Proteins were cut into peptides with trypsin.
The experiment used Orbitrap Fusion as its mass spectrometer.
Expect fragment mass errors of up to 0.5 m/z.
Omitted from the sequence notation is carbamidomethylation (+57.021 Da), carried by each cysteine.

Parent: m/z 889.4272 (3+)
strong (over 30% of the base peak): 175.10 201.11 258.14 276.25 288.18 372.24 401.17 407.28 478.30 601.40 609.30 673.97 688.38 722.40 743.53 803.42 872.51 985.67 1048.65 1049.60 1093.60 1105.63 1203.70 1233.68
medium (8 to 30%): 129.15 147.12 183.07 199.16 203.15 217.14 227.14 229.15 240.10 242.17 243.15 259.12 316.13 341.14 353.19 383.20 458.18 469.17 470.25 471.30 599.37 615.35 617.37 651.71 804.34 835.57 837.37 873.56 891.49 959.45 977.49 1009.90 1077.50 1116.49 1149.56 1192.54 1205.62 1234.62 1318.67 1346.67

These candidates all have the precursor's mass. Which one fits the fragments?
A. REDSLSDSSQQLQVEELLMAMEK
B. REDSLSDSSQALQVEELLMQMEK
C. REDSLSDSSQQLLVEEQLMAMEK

REDSLSDSSQQLQVEELLMAMEK, choice A.

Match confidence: 99%
Marked peaks:
- y1, 147.12
- y2, 276.25
- y3, 407.28
- y4, 478.30
- y5, 609.30
- y6, 722.40
- y7, 835.57
- y9, 1093.60
- y10, 1192.54
- b3, 401.17
- b3(2+), 201.11
- b5, 601.40
- b6, 688.38
- b7, 803.42
- b9, 977.49
- b10, 1105.63
- b11, 1233.68
- b11(2+), 617.37
- b12, 1346.67
- b12(2+), 673.97
- b3-H2O, 383.20
- b4-H2O, 470.25
- b4-NH3, 471.30
- b9-H2O, 959.45
- a2, 258.14
- a10, 1077.50
- a1 or y1-H2O, 129.15
- b7+i, 804.34
- b11+i, 1234.62